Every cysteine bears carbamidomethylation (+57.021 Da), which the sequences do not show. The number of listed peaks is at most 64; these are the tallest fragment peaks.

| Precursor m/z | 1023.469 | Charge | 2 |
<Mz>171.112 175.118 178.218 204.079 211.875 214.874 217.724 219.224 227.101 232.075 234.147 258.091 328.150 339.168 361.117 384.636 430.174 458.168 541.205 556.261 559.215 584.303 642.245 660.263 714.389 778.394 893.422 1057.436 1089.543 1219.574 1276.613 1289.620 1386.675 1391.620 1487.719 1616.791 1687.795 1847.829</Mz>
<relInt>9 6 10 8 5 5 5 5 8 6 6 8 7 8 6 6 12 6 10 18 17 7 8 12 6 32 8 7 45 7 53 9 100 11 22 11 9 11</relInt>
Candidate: TPCAETPAEPVDWAFAQR (almost certain)
Mods: only the fixed ones | Elemental formula: C90H132N24O29S | Monoisotopic mass: 2044.9313 Da | Share of listed intensity explained: 66% | Species: Homo sapiens
Marked peaks: 171.11: a2; 175.12: y1; 204.08: int CA-CO; 227.10: int EP; 232.08: int CA; 258.09: int PC; 328.15: int ETP; 361.12: int CAE; 430.17: b4; 458.17: int PCAE; 541.21: b5-H2O; 559.22: b5; 660.26: b6; 778.39: y6; 893.42: y7; 1089.54: y9; 1289.62: y11; 1386.68: y12; 1487.72: y13; 1687.80: y15; 1847.83: y16

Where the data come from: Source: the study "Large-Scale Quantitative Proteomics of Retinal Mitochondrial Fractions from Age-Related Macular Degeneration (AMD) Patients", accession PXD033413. Sample source (organism): Homo sapiens. Sample details: material: retinal pigment epithelium, organelle-enriched fraction; clinical group: no AMD (Minnesota Grading System stage 1). For digestion, trypsin was used. Run on Orbitrap Fusion Lumos.